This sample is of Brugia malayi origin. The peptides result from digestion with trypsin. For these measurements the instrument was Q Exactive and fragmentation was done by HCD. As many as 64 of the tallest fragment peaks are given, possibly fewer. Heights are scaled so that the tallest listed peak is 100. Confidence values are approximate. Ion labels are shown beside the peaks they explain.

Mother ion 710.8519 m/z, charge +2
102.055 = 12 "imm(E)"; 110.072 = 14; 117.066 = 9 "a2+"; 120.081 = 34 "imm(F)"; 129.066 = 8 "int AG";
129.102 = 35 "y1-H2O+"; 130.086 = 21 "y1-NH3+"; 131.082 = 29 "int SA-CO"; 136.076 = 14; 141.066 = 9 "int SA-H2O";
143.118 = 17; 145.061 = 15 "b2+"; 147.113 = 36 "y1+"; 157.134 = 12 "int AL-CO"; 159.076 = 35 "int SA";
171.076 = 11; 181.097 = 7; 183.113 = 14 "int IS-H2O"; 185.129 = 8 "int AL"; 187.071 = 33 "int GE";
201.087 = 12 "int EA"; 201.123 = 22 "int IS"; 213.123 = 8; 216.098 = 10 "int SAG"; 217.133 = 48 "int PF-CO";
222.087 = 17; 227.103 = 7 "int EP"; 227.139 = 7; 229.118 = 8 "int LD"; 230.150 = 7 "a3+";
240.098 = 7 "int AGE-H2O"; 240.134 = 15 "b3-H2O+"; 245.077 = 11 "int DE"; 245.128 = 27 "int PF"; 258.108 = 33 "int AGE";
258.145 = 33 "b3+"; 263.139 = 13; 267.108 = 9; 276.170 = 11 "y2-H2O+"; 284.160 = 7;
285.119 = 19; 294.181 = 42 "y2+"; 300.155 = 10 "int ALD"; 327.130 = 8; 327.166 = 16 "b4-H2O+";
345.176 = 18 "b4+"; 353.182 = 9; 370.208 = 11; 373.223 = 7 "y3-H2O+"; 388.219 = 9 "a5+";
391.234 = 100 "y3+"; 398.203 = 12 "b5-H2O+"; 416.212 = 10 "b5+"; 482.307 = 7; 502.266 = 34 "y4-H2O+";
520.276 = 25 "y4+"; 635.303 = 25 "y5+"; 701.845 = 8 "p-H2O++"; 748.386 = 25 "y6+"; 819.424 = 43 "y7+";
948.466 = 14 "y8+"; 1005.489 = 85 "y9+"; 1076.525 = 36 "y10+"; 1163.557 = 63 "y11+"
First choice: SGISAGEALDEPFK (secure)
PTMs: none
Precursor mass error: +0.8 ppm
Bonds covered: 12 of 13
Precursor neutral mass: 1419.689 Da
Order taken from the database: S1-G2